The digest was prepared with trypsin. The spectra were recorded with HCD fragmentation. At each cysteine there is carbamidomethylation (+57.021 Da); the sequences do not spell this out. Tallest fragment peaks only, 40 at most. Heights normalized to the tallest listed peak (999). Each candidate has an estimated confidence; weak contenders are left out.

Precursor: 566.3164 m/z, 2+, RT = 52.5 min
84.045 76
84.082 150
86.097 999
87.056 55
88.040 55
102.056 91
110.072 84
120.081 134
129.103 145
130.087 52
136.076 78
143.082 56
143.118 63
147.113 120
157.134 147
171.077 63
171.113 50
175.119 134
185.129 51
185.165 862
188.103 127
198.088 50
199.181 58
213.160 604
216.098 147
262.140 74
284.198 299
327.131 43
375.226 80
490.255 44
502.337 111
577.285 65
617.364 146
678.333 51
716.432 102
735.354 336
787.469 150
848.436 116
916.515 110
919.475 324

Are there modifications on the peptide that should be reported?
No, there is none to report.

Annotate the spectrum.
84.082 = immonium K-NH3, 86.097 = immonium L/I, 88.040 = immonium D, 129.103 = y1-H2O, 130.087 = y1-NH3, 143.118 = int VA-CO, 147.113 = y1, 157.134 = int AI-CO, 171.113 = int VA, 185.129 = int AI, 185.165 = a2, 213.160 = b2, 262.140 = y2, 284.198 = b3, 375.226 = y3, 490.255 = y4, 577.285 = y5, 678.333 = y6, 735.354 = y7, 848.436 = y8, 919.475 = y9

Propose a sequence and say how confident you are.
{"IVAIGTSDLDK": "firm"}
Likely also present: NTEAVDLITR (2+, m/z 566.30): 175.119 = y1, 216.098 = b2, 502.337 = y4, 617.364 = y5, 716.432 = y6, 787.469 = y7, 916.515 = y8